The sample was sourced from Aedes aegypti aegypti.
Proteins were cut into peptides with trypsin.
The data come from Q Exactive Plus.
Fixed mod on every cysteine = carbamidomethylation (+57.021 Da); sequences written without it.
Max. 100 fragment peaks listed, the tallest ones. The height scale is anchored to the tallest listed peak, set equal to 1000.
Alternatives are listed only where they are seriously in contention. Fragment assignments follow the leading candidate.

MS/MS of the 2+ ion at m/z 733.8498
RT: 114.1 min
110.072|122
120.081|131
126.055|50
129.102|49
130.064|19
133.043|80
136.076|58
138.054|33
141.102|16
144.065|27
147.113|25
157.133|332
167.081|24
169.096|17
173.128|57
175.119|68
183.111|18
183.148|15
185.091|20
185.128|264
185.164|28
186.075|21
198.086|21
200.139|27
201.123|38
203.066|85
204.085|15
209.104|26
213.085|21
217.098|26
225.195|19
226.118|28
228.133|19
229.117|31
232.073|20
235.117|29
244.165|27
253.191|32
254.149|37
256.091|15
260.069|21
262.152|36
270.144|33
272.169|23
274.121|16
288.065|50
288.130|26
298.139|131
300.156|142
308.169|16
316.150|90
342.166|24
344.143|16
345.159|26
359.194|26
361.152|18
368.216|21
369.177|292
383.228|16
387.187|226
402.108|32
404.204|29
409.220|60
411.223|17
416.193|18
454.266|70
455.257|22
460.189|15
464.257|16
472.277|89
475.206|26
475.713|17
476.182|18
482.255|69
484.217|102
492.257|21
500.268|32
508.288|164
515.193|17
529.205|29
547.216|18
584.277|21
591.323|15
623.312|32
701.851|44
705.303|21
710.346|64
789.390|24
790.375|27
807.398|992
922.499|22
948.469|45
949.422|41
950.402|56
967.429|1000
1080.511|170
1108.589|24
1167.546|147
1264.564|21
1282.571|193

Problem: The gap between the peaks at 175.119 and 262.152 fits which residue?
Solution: The peaks are 87.033 apart, matching serine (S) with residue mass 87.032.

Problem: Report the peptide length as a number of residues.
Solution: Peptide length = 13 residues.

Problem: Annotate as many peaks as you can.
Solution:
* 120.081 = immonium F
* 133.043 = immonium C(cam)
* 157.133 = a(2)+
* 167.081 = PS-H2O internal
* 173.128 = SI-CO internal
* 175.119 = y(1)+
* 183.111 = SI-H2O internal
* 185.091 = PS internal
* 185.128 = b(2)+
* 201.123 = SI internal
* 203.066 = DS internal
* 229.117 = LD internal
* 262.152 = y(2)+
* 274.121 = IC internal
* 298.139 = LDS-H2O internal
* 300.156 = b(3)+
* 316.150 = LDS internal
* 359.194 = a(4)+
* 361.152 = SIC internal
* 369.177 = b(4)-H2O+
* 387.187 = b(4)+
* 404.204 = y(7)++
* 409.220 = y(3)+
* 472.277 = a(5)+
* 476.182 = DSIC internal
* 482.255 = b(5)-H2O+
* 484.217 = y(8)++
* 500.268 = b(5)+
* 508.288 = y(4)+
* 584.277 = y(10)++
* 623.312 = y(5)+
* 710.346 = y(6)+
* 789.390 = y(7)-H2O+
* 790.375 = y(7)-NH3+
* 807.398 = y(7)+
* 949.422 = y(8)-H2O+
* 950.402 = y(8)-NH3+
* 967.429 = y(8)+
* 1080.511 = y(9)+
* 1167.546 = y(10)+
* 1264.564 = y(11)-H2O+
* 1282.571 = y(11)+

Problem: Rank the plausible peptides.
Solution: ALDSICPSDVFSR - 99%